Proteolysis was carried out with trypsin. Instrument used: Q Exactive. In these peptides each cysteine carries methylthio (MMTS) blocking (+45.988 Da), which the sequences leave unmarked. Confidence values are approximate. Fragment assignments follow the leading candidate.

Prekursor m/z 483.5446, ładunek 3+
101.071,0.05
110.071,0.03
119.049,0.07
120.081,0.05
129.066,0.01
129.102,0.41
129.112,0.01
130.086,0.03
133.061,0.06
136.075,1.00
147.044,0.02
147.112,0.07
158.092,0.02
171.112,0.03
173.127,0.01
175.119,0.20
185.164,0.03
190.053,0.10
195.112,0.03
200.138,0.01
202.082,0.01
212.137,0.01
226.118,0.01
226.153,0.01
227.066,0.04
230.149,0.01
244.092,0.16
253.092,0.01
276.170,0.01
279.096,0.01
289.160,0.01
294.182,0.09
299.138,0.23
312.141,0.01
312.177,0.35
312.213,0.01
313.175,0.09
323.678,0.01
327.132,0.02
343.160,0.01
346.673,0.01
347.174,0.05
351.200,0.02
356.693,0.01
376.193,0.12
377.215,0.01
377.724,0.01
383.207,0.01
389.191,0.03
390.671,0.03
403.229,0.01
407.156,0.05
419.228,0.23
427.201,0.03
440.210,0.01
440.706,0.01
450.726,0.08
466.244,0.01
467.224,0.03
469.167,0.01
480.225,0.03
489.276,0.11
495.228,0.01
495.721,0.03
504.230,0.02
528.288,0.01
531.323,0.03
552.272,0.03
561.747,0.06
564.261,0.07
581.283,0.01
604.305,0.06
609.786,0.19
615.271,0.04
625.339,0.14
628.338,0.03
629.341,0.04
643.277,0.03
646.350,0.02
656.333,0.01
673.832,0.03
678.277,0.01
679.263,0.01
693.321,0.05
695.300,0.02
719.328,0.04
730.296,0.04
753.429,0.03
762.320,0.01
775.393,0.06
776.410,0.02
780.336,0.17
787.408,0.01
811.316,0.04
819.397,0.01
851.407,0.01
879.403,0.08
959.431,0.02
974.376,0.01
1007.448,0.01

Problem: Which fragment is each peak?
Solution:
m/z 175.12: y1
m/z 312.18: y2
m/z 427.20: y3
m/z 564.26: y4
m/z 780.34: y6
m/z 390.67: y6(2+)
m/z 879.40: y7
m/z 440.21: y7(2+)
m/z 504.23: y8(2+)
m/z 561.75: y9(2+)
m/z 643.28: y10(2+)
m/z 327.13: b2
m/z 158.09: y1-17
m/z 762.32: y6-18
m/z 495.23: y8-18(2+)
m/z 495.72: y8-17(2+)
m/z 299.14: a2
m/z 244.09: int DQ
m/z 253.09: int HD
m/z 279.10: int YD
m/z 343.16: int DQV
m/z 407.16: int YDQ
m/z 469.17: int SEHD
m/z 101.07: imm. Q
m/z 110.07: imm. H
m/z 129.11: imm. R
m/z 136.08: imm. Y

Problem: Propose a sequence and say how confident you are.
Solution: YYDQVSEHDHR (99%)
Probable second peptide in the scan: TKDREVDDLSNR [z=3] - b2 230.15, y2 289.16, y3 376.19, y4 489.28, y5 604.31, y6 719.33